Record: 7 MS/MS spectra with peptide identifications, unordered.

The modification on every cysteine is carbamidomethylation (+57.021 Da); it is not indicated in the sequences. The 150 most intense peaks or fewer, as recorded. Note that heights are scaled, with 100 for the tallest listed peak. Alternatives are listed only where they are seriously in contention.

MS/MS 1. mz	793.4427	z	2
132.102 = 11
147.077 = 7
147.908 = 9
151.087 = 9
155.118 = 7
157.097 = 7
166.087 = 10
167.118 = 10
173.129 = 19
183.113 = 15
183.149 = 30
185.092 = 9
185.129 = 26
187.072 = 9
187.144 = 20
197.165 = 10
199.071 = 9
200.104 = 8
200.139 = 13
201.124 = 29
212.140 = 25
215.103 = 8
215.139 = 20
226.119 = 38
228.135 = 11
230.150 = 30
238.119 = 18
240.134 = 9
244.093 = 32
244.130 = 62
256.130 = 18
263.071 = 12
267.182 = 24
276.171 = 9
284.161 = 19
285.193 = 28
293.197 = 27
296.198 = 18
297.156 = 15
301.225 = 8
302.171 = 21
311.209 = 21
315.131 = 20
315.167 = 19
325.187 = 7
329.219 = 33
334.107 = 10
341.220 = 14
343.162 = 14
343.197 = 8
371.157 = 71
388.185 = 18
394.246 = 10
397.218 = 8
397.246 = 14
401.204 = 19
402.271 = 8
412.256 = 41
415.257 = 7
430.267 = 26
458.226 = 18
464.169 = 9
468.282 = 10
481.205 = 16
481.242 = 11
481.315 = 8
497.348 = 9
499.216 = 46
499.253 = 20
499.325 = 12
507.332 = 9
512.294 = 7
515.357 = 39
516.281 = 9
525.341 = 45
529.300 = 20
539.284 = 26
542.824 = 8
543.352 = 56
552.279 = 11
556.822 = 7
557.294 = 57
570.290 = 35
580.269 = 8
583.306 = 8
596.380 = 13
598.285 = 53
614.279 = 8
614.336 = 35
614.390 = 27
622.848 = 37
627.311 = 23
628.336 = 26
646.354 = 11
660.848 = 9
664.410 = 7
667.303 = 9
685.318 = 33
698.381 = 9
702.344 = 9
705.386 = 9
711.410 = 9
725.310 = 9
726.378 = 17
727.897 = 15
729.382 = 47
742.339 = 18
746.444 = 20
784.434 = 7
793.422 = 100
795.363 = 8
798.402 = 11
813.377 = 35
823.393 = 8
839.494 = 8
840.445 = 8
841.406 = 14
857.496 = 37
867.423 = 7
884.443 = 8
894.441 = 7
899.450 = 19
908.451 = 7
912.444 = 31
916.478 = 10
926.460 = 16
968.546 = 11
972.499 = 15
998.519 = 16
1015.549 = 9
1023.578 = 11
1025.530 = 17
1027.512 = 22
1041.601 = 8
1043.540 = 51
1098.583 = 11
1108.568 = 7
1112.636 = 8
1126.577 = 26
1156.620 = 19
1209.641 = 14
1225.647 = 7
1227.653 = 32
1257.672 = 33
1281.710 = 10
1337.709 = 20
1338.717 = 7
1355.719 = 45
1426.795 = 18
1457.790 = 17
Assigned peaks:
| m/z | ion |
|---|---|
| 132.102 | y1+ |
| 212.140 | b2-H2O+ |
| 230.150 | b2+ |
| 238.119 | internal-PSA-H2O |
| 256.130 | internal-PSA |
| 284.161 | internal-TVT-H2O |
| 301.225 | a3+ |
| 302.171 | internal-TVT |
| 311.209 | b3-H2O+ |
| 315.131 | internal-ADQ |
| 315.167 | internal-ADK |
| 329.219 | b3+ |
| 341.220 | y3-H2O+ |
| 343.162 | internal-DQV |
| 371.157 | internal-PSAD |
| 401.204 | internal-TIAD |
| 402.271 | a4+ |
| 412.256 | b4-H2O+ |
| 415.257 | internal-TVTI |
| 430.267 | b4+ |
| 499.216 | internal-PSADQ |
| 512.294 | b10-H2O++ |
| 515.357 | a5+ |
| 525.341 | b5-H2O+ |
| 543.352 | b5+ |
| 556.822 | b11++ |
| 596.380 | b6-H2O+ |
| 598.285 | internal-PSADQV |
| 614.336 | b12++ |
| 614.390 | b6+ |
| 711.410 | b7-H2O+ |
| 727.897 | b14++ |
| 729.382 | y7+ |
| 784.434 | p-H2O++ |
| 839.494 | b8-H2O+ |
| 840.445 | y8-NH3+ |
| 972.499 | y9+ |
| 1023.578 | b10-H2O+ |
| 1025.530 | y10-H2O+ |
| 1041.601 | b10+ |
| 1043.540 | y10+ |
| 1112.636 | b11+ |
| 1156.620 | y11+ |
| 1209.641 | b12-H2O+ |
| 1227.653 | b12+ |
| 1257.672 | y12+ |
| 1337.709 | b13-H2O+ |
| 1338.717 | b13-H2O+ M+1 |
| 1355.719 | b13+ |
| 1457.790 | y14+ |
Match: KTVTIADKPSADQVL (prob. 0.99)

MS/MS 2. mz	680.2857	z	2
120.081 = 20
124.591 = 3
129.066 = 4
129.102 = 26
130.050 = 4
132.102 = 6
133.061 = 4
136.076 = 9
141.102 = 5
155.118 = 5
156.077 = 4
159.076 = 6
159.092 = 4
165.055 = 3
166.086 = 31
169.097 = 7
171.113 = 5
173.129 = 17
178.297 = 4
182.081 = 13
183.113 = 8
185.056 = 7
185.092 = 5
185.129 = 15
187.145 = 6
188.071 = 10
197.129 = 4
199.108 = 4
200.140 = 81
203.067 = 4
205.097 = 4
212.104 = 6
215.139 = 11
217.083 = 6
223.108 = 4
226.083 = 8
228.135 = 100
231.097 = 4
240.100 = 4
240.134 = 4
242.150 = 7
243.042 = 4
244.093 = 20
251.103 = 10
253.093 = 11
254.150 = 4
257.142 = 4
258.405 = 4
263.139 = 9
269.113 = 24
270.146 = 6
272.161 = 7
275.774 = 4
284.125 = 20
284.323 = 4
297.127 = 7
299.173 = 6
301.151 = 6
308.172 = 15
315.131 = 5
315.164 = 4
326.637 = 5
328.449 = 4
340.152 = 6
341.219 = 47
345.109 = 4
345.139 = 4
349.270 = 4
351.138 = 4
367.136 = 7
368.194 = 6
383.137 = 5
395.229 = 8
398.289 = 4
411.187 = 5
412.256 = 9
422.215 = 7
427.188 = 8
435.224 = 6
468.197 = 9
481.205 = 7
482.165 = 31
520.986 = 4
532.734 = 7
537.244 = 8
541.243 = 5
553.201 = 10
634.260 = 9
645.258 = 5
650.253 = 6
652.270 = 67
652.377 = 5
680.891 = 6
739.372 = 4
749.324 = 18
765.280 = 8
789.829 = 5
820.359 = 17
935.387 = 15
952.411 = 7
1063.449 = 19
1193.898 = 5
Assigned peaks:
| m/z | ion |
|---|---|
| 120.081 | immonium F |
| 166.086 | y1+ |
| 171.113 | b2+ |
| 284.125 | internal-DPA |
| 297.127 | y2+ |
| 308.172 | b3+ |
| 315.131 | internal-ADQ |
| 326.637 | b6++ |
| 367.136 | internal-HND |
| 422.215 | b4+ |
| 468.197 | b9++ |
| 482.165 | internal-HNDD |
| 537.244 | b5+ |
| 634.260 | b6-H2O+ |
| 652.270 | b6+ |
| 749.324 | b7+ |
| 820.359 | b8+ |
| 935.387 | b9+ |
| 1063.449 | b10+ |
Match: VAHNDDPADQMF (prob. 0.99)

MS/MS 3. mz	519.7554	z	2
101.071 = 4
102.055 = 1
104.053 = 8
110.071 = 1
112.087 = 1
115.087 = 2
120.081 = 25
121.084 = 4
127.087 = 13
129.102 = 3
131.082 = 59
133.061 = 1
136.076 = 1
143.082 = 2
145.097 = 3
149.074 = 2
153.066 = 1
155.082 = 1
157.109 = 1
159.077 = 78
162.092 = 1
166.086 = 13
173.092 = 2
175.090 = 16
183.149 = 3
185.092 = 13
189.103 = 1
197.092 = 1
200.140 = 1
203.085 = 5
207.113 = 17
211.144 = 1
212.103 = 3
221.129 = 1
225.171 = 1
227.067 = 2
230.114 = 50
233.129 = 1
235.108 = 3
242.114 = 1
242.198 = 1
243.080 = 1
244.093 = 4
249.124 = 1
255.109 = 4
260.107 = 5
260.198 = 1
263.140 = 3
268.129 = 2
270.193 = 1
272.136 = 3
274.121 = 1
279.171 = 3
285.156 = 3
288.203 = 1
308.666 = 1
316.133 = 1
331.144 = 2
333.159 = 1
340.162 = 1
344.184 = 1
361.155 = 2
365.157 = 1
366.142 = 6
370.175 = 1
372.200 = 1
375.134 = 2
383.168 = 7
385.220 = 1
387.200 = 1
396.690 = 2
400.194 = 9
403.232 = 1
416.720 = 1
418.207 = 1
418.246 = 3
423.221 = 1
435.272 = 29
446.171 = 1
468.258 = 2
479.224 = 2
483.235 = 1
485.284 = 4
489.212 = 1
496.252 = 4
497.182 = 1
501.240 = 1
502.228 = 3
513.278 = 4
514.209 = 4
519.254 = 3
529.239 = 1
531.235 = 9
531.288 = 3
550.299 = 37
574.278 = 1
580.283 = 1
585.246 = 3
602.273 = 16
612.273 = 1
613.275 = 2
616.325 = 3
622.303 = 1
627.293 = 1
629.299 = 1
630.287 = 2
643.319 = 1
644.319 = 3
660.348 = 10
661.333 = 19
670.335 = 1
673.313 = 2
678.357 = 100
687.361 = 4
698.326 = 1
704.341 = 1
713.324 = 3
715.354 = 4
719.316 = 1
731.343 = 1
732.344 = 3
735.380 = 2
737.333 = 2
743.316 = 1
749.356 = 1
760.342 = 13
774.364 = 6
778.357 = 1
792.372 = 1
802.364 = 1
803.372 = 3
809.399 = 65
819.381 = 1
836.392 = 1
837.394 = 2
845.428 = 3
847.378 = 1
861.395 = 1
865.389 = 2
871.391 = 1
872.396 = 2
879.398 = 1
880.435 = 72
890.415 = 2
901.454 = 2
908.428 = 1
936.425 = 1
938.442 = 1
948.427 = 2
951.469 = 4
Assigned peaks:
| m/z | ion |
|---|---|
| 101.071 | immonium Q |
| 104.053 | immonium M |
| 112.087 | immonium R-NH3 |
| 115.087 | internal-AA-CO |
| 120.081 | immonium F |
| 121.084 | immonium F M+1 |
| 131.082 | a2+ |
| 143.082 | internal-AA |
| 159.077 | b2+ |
| 166.086 | y1+ |
| 175.090 | internal-AM-CO |
| 203.085 | internal-AM |
| 212.103 | b3-H2O+ |
| 230.114 | b3+ |
| 242.198 | internal-RI-CO |
| 244.093 | internal-QD |
| 260.107 | internal-MQ |
| 270.193 | internal-RI |
| 272.136 | internal-DR |
| 274.121 | internal-AAM |
| 279.171 | y2+ |
| 331.144 | internal-AMQ |
| 333.159 | a4+ |
| 361.155 | b4+ |
| 375.134 | internal-MQD |
| 385.220 | internal-DRI |
| 396.690 | y6-NH3++ |
| 400.194 | internal-QDR |
| 418.246 | y3-NH3+ |
| 435.272 | y3+ |
| 446.171 | internal-AMQD |
| 489.212 | b5+ |
| 513.278 | internal-QDRI |
| 531.235 | internal-MQDR |
| 550.299 | y4+ |
| 660.348 | y5-H2O+ |
| 661.333 | y5-NH3+ |
| 678.357 | y5+ |
| 732.344 | a7+ |
| 743.316 | b7-NH3+ |
| 760.342 | b7+ |
| 792.372 | y6-NH3+ |
| 809.399 | y6+ |
| 880.435 | y7+ |
| 951.469 | y8+ |
Match: SAAMQDRIF (prob. 0.99)

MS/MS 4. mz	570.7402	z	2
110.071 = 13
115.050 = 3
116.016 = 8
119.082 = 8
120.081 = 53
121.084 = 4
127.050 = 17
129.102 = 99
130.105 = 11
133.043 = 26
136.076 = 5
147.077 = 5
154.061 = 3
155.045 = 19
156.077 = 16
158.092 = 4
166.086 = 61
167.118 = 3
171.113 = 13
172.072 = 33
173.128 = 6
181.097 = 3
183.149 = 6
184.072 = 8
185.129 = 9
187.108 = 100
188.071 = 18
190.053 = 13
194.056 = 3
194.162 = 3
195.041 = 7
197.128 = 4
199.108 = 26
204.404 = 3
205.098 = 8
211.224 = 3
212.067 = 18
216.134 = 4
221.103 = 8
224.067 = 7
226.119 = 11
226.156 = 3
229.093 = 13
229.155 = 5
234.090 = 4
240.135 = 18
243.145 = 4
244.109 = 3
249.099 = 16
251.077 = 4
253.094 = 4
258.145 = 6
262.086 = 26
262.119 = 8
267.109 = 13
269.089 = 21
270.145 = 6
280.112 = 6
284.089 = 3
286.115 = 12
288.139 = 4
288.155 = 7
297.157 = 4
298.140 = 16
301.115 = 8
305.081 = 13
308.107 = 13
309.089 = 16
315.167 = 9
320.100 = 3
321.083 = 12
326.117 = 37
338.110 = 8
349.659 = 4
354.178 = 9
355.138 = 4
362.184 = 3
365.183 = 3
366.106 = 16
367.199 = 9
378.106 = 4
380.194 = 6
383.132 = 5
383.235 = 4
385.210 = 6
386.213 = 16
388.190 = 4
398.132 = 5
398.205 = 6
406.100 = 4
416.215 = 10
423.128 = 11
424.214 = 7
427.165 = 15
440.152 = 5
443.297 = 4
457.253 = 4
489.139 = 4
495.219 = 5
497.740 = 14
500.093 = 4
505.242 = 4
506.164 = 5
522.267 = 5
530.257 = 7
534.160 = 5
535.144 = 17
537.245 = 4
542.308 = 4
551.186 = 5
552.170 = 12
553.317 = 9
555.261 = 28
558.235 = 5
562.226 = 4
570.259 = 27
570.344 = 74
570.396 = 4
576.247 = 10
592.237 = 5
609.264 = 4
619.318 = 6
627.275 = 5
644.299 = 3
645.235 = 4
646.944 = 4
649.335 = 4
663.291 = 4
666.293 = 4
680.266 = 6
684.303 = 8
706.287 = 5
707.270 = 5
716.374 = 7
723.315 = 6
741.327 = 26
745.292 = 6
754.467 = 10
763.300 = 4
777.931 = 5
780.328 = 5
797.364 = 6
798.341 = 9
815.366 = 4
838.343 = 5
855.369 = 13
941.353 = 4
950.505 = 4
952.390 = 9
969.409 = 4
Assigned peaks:
| m/z | ion |
|---|---|
| 120.081 | immonium F |
| 121.084 | immonium F M+1 |
| 133.043 | immonium C(cam) |
| 154.061 | b2-H2O+ |
| 155.045 | b2-NH3+ |
| 166.086 | y1+ |
| 172.072 | b2+ |
| 269.089 | b3-NH3+ |
| 286.115 | b3+ |
| 297.157 | internal-GEK-H2O |
| 301.115 | internal-NGE |
| 308.107 | y2-H2O+ |
| 315.167 | internal-GEK |
| 326.117 | y2+ |
| 383.132 | b4-NH3+ |
| 416.215 | internal-GEKT |
| 427.165 | y3+ |
| 440.152 | b5-NH3+ |
| 537.245 | y4-H2O+ |
| 555.261 | y4+ |
| 562.226 | p-NH3++ |
| 666.293 | y5-H2O+ |
| 684.303 | y5+ |
| 723.315 | y6-H2O+ |
| 741.327 | y6+ |
| 798.341 | b8-NH3+ |
| 815.366 | b8+ |
| 838.343 | y7-NH3+ |
| 855.369 | y7+ |
| 952.390 | y8-NH3+ |
| 969.409 | y8+ |
Match: GNNNGEKTCF (prob. 0.99)

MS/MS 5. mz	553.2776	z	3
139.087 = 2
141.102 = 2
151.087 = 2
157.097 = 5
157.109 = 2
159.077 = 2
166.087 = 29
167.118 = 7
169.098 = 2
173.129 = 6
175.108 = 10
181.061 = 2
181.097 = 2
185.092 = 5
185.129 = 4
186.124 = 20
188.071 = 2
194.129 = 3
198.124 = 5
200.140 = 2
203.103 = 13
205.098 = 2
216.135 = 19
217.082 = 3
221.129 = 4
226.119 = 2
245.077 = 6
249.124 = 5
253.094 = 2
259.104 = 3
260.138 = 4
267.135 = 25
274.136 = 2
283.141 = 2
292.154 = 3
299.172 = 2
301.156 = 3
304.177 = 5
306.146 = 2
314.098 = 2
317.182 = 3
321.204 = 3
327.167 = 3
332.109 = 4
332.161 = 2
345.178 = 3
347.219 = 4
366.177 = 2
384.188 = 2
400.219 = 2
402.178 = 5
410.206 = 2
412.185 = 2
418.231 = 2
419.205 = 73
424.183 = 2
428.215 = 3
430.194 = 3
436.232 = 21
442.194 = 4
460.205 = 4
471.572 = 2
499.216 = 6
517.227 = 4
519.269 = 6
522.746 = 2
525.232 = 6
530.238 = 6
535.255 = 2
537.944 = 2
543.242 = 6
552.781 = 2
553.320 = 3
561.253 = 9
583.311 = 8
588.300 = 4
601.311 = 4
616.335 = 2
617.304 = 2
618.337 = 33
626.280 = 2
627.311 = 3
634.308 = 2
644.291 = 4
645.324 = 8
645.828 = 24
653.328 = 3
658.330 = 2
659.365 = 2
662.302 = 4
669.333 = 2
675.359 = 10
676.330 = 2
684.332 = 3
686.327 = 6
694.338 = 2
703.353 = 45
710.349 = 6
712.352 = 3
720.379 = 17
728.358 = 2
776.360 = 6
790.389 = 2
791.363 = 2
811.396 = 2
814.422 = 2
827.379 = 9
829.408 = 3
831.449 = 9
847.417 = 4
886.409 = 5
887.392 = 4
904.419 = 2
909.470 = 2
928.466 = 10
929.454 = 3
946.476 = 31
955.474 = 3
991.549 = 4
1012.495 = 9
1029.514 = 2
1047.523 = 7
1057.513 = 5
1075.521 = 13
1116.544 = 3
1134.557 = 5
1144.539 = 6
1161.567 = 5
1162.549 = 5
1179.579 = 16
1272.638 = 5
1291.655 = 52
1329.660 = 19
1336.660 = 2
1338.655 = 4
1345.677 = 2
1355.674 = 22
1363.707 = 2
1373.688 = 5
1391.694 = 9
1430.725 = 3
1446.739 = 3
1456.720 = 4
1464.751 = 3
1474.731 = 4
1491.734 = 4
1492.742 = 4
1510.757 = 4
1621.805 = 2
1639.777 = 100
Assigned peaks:
| m/z | ion |
|---|---|
| 166.087 | y1+ |
| 249.124 | y2-H2O+ |
| 267.135 | y2+ |
| 274.136 | b4++ |
| 299.172 | internal-SKT-H2O |
| 304.177 | b2+ |
| 314.098 | internal-DES-H2O |
| 317.182 | internal-SKT |
| 327.167 | internal-ESK-H2O |
| 332.109 | internal-DES |
| 345.178 | internal-ESK |
| 400.219 | internal-VGKD |
| 402.178 | b3-NH3+ |
| 418.231 | internal-SKTT |
| 419.205 | b3+ |
| 430.194 | internal-GKDE |
| 460.205 | internal-KDES |
| 530.238 | b4-NH3+ |
| 583.311 | y5+ |
| 645.828 | b11++ |
| 675.359 | a6+ |
| 686.327 | b6-NH3+ |
| 694.338 | y6-H2O+ |
| 703.353 | b6+ |
| 712.352 | y6+ |
| 814.422 | b7-NH3+ |
| 827.379 | y7+ |
| 831.449 | b7+ |
| 928.466 | b8-H2O+ |
| 929.454 | b8-NH3+ |
| 946.476 | b8+ |
| 955.474 | y8+ |
| 1012.495 | y9+ |
| 1047.523 | a9+ |
| 1057.513 | b9-H2O+ |
| 1075.521 | b9+ |
| 1134.557 | a10+ |
| 1144.539 | b10-H2O+ |
| 1162.549 | b10+ |
| 1272.638 | b11-H2O+ |
| 1363.707 | a12+ |
| 1373.688 | b12-H2O+ |
| 1391.694 | b12+ |
| 1474.731 | b13-H2O+ |
Match: RFDQVGKDESKTTF (prob. 0.99)

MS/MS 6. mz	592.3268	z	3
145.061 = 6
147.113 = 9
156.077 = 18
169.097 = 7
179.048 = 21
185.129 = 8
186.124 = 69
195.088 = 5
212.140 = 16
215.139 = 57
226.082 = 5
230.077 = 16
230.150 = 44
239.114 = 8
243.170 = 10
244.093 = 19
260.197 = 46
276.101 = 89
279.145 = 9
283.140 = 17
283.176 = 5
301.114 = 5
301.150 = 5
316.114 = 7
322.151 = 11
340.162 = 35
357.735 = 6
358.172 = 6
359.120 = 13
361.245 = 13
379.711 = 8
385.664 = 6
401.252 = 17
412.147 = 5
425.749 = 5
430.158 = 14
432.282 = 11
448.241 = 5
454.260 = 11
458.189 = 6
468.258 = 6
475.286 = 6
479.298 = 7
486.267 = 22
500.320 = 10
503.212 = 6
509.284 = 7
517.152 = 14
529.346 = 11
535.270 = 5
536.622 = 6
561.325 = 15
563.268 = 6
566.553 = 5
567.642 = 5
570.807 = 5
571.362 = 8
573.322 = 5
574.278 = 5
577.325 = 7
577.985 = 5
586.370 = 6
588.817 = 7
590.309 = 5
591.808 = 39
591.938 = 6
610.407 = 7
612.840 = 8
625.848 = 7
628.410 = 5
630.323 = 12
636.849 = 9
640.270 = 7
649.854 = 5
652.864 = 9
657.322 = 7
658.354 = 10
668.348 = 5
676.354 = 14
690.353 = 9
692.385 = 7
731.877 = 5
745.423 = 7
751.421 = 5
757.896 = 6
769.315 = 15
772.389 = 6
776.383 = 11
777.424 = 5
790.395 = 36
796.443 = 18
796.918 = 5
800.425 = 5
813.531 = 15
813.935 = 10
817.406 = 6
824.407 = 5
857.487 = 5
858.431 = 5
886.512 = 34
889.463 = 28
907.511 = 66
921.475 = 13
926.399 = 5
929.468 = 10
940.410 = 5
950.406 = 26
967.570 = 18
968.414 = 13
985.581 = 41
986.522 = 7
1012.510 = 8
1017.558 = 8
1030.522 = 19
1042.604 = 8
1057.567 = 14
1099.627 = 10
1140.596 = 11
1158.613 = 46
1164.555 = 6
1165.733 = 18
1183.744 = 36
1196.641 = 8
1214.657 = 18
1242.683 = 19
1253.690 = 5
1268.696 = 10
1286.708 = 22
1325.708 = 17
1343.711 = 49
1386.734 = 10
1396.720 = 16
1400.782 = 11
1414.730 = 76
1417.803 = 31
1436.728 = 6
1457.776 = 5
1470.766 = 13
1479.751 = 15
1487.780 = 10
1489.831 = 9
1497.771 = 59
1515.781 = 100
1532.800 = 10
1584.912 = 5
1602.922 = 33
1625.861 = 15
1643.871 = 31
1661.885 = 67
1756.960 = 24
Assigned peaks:
| m/z | ion |
|---|---|
| 145.061 | a2+ |
| 186.124 | internal-GK |
| 212.140 | internal-TK-H2O |
| 230.077 | b3+ |
| 230.150 | internal-TK |
| 243.170 | y2-NH3+ |
| 260.197 | y2+ |
| 301.150 | internal-DGK |
| 316.114 | internal-DEA |
| 340.162 | b4-H2O+ |
| 358.172 | b4+ |
| 359.120 | internal-NDE |
| 361.245 | y3+ |
| 379.711 | b8++ |
| 401.252 | internal-KKGS |
| 430.158 | internal-NDEA |
| 432.282 | y4+ |
| 458.189 | internal-VNDE |
| 468.258 | b5-H2O+ |
| 486.267 | b5+ |
| 509.284 | y9++ |
| 561.325 | y5+ |
| 573.322 | y16+++ |
| 630.323 | b7+ |
| 636.849 | y12-NH3++ |
| 676.354 | y6+ |
| 772.389 | y7-H2O+ |
| 790.395 | y7+ |
| 813.935 | b16-NH3++ |
| 886.512 | b9+ |
| 889.463 | y8+ |
| 967.570 | b10-H2O+ |
| 985.581 | b10+ |
| 1017.558 | y9+ |
| 1099.627 | b11+ |
| 1196.641 | b12-H2O+ |
| 1214.657 | b12+ |
| 1386.734 | a14+ |
| 1396.720 | b14-H2O+ |
| 1400.782 | y13-NH3+ |
| 1414.730 | b14+ |
| 1417.803 | y13+ |
| 1487.780 | a15+ |
| 1497.771 | b15-H2O+ |
| 1515.781 | b15+ |
| 1584.912 | y15-H2O+ |
| 1602.922 | y15+ |
| 1625.861 | b16-H2O+ |
| 1643.871 | b16+ |
Match: GDGKKGSKKVNDEATKL (prob. 0.99)

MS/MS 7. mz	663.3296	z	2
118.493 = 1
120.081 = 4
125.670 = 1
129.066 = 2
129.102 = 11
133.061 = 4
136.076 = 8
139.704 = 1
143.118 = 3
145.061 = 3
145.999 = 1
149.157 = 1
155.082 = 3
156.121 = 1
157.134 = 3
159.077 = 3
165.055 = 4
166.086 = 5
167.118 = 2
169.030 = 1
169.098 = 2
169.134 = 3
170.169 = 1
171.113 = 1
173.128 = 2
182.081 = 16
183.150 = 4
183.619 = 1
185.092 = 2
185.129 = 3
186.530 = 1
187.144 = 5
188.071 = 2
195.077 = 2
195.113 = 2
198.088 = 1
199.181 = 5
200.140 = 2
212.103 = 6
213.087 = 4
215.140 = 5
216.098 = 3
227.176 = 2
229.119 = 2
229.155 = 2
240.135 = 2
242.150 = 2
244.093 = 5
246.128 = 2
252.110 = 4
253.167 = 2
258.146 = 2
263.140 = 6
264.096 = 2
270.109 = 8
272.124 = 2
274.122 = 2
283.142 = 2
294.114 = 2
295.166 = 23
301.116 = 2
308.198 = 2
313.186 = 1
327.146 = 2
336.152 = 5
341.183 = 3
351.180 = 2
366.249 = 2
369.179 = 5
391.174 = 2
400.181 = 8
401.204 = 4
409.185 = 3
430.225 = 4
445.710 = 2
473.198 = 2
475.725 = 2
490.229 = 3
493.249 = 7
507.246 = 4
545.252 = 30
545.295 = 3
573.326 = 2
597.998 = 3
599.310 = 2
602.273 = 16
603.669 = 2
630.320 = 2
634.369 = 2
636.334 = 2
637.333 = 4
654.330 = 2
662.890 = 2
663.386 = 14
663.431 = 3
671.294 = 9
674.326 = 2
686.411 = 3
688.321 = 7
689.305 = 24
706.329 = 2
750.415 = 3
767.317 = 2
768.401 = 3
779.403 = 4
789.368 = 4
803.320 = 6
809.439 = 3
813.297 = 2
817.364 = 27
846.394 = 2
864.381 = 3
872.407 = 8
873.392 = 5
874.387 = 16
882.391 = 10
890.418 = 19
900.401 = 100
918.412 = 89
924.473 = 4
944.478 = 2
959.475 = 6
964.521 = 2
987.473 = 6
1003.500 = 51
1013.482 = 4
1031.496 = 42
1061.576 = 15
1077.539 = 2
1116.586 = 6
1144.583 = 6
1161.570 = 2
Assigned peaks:
| m/z | ion |
|---|---|
| 136.076 | immonium Y |
| 145.061 | internal-GS |
| 182.081 | y1+ |
| 187.144 | internal-TI-CO |
| 198.088 | internal-SQ-H2O |
| 199.181 | internal-IL-CO |
| 215.140 | internal-TI |
| 216.098 | internal-SQ |
| 227.176 | internal-IL |
| 229.119 | internal-LD |
| 246.128 | internal-CL-CO |
| 274.122 | internal-CL |
| 295.166 | y2+ |
| 336.152 | b6-H2O++ |
| 400.181 | b7-H2O++ |
| 409.185 | b7++ |
| 430.225 | b3+ |
| 507.246 | b9-H2O++ |
| 545.252 | b4+ |
| 602.273 | b5+ |
| 654.330 | p-H2O++ |
| 671.294 | b6-H2O+ |
| 689.305 | b6+ |
| 789.368 | a7+ |
| 817.364 | b7+ |
| 890.418 | a8+ |
| 900.401 | b8-H2O+ |
| 918.412 | b8+ |
| 1003.500 | a9+ |
| 1013.482 | b9-H2O+ |
| 1031.496 | b9+ |
| 1116.586 | a10+ |
| 1144.583 | b10+ |
Match: RCLDGSQTILY (prob. 0.99)

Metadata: Origin (species): Caenorhabditis elegans. The peptides result from digestion with chymotrypsin.